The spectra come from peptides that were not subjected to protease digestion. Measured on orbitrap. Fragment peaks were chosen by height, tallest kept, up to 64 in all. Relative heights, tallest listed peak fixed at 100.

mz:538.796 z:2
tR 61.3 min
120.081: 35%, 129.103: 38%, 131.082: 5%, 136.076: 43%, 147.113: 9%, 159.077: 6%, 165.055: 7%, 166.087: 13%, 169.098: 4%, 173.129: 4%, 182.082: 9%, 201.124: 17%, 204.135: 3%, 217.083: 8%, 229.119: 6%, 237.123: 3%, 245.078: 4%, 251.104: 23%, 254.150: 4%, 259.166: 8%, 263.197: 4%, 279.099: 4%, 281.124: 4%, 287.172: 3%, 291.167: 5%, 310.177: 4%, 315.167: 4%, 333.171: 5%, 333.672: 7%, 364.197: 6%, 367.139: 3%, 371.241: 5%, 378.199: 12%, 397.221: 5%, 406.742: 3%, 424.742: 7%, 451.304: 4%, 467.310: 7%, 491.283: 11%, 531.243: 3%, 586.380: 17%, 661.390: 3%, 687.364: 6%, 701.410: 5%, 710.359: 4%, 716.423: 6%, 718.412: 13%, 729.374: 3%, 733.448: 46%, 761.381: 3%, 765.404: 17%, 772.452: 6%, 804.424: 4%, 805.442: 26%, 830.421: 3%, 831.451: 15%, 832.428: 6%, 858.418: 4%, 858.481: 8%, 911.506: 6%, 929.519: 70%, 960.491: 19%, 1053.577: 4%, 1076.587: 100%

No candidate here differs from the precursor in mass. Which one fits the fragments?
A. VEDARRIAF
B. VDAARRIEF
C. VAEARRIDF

Which one? A, VEDARRIAF. Matches (b and y ions) = 7 for A, 2 for B and 2 for C.

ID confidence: confident, 99%
Peak identities: 120.081: F immonium; 166.087: y1; 201.124: a2; 229.119: b2; 237.123: y2; 364.197: b6++; 424.742: y7++; 710.359: b6-NH3; 716.423: y6-NH3; 733.448: y6; 831.451: y7-NH3; 911.506: b8; 960.491: y8-NH3; 1076.587: parent